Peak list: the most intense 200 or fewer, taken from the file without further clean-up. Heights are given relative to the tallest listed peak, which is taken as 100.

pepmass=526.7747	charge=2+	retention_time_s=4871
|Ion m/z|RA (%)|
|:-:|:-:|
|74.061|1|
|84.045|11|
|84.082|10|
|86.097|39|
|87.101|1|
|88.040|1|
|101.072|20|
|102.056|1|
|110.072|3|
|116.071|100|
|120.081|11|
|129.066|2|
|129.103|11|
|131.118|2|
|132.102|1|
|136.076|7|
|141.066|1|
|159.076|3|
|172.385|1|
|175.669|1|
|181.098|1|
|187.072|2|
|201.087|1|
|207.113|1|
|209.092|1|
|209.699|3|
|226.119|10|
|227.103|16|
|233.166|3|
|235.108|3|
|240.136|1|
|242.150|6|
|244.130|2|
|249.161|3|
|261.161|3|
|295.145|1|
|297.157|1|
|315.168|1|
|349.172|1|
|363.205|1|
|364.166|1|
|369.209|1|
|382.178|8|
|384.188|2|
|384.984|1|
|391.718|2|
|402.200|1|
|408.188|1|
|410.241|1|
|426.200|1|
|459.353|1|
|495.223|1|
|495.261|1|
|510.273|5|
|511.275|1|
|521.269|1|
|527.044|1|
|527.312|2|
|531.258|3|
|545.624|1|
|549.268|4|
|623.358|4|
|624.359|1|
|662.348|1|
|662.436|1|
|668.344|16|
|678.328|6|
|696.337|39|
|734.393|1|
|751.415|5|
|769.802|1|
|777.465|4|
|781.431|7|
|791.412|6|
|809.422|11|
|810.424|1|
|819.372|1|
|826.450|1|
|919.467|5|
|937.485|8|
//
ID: GEKSFFLQP, 0.99
Monoisotopic mass: 1051.5338 Da
Cleavages seen: 7 of 8
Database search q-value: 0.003
Protein match: Major vault protein (MVP, Q14764)
Residues: 304-312
Measured neutral mass: 1051.535 Da
Order not fixed by the main ion series: G1-E2
Annotation: y1 116.071; y2 244.130; b2 187.072; b3 315.168; b4 402.200; b5 549.268; b6 696.337; b7 809.422; b8 937.485; y2-H2O 226.119; y2-NH3 227.103; b3-H2O 297.157; b4-H2O 384.188; b5-H2O 531.258; b6-H2O 678.328; b7-H2O 791.412; b8-H2O 919.467; a2 159.076; a6 668.344; a7 781.431; SF-CO internal 207.113; FL-CO internal 233.166; SF internal 235.108; LQ internal 242.150; FL internal 261.161; FF internal 295.145; KSF internal 363.205; SFF-H2O internal 364.166; SFF internal 382.178; SFFL internal 495.261; KSFF internal 510.273; immonium E-H2O 84.045; immonium K-NH3 84.082; immonium L/I 86.097; immonium Q 101.072; immonium E 102.056; immonium F 120.081; immonium L/I iso1 87.101; KSFF internal iso1 511.275; b7 iso1 810.424

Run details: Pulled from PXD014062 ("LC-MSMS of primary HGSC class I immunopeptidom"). Taxon: Homo sapiens. The sample: material: ovarian tumor tissue; clinical group: high-grade serous ovarian carcinoma; extract: MHC class I immunoprecipitated peptides (W6/32). Keep in mind that nobody digested this sample with a protease before measuring it. Acquired on Q Exactive HF.